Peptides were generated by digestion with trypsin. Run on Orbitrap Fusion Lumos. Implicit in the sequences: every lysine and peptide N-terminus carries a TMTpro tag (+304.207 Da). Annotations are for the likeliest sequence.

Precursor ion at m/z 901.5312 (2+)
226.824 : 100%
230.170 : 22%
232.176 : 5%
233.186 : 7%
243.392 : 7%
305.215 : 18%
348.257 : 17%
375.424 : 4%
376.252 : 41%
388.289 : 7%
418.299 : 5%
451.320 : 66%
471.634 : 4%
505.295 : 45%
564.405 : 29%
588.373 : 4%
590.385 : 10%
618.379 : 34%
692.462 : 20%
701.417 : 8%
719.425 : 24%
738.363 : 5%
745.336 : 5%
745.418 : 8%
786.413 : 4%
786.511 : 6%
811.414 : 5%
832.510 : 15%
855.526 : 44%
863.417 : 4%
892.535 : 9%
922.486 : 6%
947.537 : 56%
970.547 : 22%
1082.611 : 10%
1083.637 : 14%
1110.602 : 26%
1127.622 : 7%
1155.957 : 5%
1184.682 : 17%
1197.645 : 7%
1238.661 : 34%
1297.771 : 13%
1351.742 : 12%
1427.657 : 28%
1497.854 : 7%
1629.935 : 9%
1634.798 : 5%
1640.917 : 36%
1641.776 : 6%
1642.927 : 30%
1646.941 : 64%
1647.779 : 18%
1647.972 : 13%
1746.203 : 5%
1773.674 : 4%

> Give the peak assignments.
y1 (451.320); y2 (564.405); y3 (692.462); y4 (855.526); y5 (970.547); y6 (1083.637); y7 (1184.682); y8 (1297.771); b1 (376.252); b2 (505.295); b3 (618.379); b4 (719.425); b5 (832.510); b6 (947.537); b7 (1110.602); b8 (1238.661); b9 (1351.742); b4-18 (701.417); a1 (348.257); a3 (590.385); a7 (1082.611); whole tag (305.215)

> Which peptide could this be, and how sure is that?
AEITLDYQLK (very strong)

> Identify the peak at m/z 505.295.
m/z: 505.295 | Ion: b2 | Description: the first 2 residues (AE), charge 1+

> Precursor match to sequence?
Using the theoretical m/z of 901.5314, one obtains an error of -0.2 ppm.

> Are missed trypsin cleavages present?
No missed sites.

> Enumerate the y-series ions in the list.
y1, y2, y3, y4, y5, y6, y7 and y8.